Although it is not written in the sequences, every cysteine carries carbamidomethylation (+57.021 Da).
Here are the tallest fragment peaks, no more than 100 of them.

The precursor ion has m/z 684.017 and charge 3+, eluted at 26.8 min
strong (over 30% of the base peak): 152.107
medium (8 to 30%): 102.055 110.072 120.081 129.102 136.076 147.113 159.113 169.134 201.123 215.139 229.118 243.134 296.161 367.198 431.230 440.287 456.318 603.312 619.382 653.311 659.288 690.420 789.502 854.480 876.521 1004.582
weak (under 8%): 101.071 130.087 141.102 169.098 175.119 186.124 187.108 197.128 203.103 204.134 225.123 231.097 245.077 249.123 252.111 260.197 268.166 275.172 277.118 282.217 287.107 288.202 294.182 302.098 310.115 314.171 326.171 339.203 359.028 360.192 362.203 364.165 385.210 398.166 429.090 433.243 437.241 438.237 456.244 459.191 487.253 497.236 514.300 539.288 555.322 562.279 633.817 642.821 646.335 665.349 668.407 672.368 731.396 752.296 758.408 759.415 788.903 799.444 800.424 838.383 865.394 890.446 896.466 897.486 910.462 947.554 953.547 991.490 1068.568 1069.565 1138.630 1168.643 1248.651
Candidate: ELAAATSSADEGASVAYK(cr)IK
Assignment confidence: confident, 99%
Other possibilities: nothing close
Modified residues: crotonylation on K18 | Cleavages seen: 13 of 19 | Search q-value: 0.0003 | Protein: UPF0381 protein YiiS (yiiS, P32162) | Residues: 49-68 | Taxon: Escherichia coli | Order not fixed by the main ion series: E1-L2, T6-A9, D10-E11, S14-V15
Ion assignments:
mz,ion
102.06,a1
129.10,y1-H2O
130.09,y1-NH3
136.08,imm Y
147.11,y1
215.14,a2
225.12,b2-H2O
243.13,b2
260.20,y2
296.16,b3-H2O
302.10,internal-DEG
314.17,b3
367.20,b4-H2O
385.21,b4
431.23,internal-AYK(cr)
438.24,b5-H2O
456.24,b5
456.32,y3
539.29,b6-H2O
603.31,y18³⁺
619.38,y4
690.42,y5
788.90,y15-H2O²⁺
876.52,y7
947.55,y8
1004.58,y9
1248.65,y11

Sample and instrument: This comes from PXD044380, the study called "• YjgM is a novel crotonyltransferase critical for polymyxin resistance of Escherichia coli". Derived from Escherichia coli. Protease used: trypsin. Fragmentation by HCD; spectra measured on Q Exactive.